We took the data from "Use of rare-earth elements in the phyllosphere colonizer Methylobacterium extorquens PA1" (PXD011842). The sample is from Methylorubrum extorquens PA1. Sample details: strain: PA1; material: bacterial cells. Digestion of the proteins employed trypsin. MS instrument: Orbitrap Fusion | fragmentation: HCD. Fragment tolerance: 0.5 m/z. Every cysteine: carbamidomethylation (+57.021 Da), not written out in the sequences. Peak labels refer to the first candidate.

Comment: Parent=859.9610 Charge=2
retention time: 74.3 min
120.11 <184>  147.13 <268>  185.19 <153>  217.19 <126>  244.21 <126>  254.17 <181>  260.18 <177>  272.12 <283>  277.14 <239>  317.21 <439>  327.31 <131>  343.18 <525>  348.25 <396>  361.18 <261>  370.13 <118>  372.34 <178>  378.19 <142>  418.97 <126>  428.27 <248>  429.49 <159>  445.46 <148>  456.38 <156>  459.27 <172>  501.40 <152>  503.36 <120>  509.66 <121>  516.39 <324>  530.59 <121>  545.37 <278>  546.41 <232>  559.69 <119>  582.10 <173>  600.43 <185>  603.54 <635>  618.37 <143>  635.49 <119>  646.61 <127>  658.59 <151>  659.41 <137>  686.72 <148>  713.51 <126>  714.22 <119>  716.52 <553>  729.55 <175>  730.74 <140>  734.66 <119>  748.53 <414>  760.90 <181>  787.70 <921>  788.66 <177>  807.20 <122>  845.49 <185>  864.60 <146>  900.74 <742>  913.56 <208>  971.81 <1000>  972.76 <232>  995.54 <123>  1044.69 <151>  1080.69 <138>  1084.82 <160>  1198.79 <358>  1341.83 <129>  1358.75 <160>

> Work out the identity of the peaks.
147.13 y(1) +K, 260.18 y(2) +L, 317.21 y(3) +G, 445.46 y(4) +Q, 516.39 y(5) +A, 603.54 y(6) +S, 716.52 y(7) +L, 787.70 y(8) +A, 900.74 y(9) +L, 971.81 y(10) +A, 1084.82 y(11) +L, 1198.79 y(12) +N, 1358.75 y(13) +C, 361.18 b(4), 635.49 b(6) +CN, 748.53 b(7) +L, 428.27 y(4)-NH3, 1341.83 y(13)-NH3, 272.12 b(3)-H2O, 343.18 b(4)-H2O, 503.36 b(5)-H2O, 618.37 b(6)-NH3, 788.66 y(8) 13C, 972.76 y(10) 13C

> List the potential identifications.
STTACNLALALSAQGLK (almost certain)

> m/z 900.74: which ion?
mz=900.74; ion=y(9); description=the last 9 residues (LALSAQGLK), charge 1+

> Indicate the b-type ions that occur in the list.
b4, b6 and b7.

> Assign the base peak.
m/z: 971.81 | Ion: y(10) | Description: the last 10 residues (ALALSAQGLK), charge 1+

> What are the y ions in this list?
y1, y2, y3, y4, y5, y6, y7, y8, y9, y10, y11, y12 and y13.